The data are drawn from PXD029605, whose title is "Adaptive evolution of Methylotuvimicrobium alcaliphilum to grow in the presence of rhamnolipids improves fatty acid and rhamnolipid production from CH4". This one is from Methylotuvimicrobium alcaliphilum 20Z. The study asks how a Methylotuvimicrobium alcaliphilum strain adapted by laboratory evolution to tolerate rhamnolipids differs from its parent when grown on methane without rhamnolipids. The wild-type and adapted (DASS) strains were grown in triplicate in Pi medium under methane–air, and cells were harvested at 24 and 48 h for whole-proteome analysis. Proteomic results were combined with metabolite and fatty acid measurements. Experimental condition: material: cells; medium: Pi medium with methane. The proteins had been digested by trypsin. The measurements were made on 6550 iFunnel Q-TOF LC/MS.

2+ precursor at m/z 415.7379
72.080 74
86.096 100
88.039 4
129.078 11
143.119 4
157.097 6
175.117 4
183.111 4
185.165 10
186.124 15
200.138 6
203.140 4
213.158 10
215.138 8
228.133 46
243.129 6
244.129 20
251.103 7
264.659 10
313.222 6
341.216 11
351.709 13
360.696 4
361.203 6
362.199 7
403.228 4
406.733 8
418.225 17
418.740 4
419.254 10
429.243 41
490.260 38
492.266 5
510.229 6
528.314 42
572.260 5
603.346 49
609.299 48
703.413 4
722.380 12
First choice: AGVLSEVR, 99%
Mods: none
Formula: C35H63N11O12
Calculated monoisotopic mass: 829.4658 Da
Backbone bonds with an ion: 5 of 7
Source protein: Small ribosomal subunit protein bS21 (rpsU, G4SUG7)
Protein's organism: Methylotuvimicrobium alcaliphilum
Order not fixed by the main ion series: A1-G2, E6-V7
Marked peaks: 175.117: y1, 403.228: y3, 490.260: y4, 603.346: y5, 351.709: y6(2+), 228.133: b3, 341.216: b4, 200.138: a3, 313.222: a4, 406.733: prec-H2O(2+), 157.097: internal GV, 185.165: internal VL-CO, 213.158: internal VL, 72.080: Imm-V, 86.096: Imm-L/I